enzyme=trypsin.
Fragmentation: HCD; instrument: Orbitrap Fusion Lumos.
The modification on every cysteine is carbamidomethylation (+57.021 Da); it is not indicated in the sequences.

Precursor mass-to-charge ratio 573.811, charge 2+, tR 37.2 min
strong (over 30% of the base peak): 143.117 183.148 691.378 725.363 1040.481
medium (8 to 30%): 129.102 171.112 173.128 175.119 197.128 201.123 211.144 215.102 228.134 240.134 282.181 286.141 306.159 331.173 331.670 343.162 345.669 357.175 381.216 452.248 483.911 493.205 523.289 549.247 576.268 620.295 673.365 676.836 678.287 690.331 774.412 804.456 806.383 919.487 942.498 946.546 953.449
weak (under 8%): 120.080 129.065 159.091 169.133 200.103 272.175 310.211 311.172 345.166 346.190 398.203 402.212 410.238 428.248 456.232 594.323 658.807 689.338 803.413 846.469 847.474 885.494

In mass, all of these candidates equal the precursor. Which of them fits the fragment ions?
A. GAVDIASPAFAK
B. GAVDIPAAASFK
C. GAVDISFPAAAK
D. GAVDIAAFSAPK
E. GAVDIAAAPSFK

GAVDIPAAASFK (B). Compare the matched b and y ions: 7 for A, 11 for B, 7 for C, 7 for D and 8 for E.

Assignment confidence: high
What each peak is: 120.080 is F immonium | 129.065 is b2 | 129.102 is y1-18 | 228.134 is b3 | 240.134 is internal PAA | 282.181 is internal IPA | 286.141 is internal AVD | 311.172 is internal PAAA | 343.162 is b4 | 346.190 is y7^2 | 381.216 is y3 | 398.203 is internal PAAAS | 452.248 is y4 | 523.289 is y5 | 594.323 is y6 | 673.365 is y7-18 | 691.378 is y7 | 804.456 is y8 | 919.487 is y9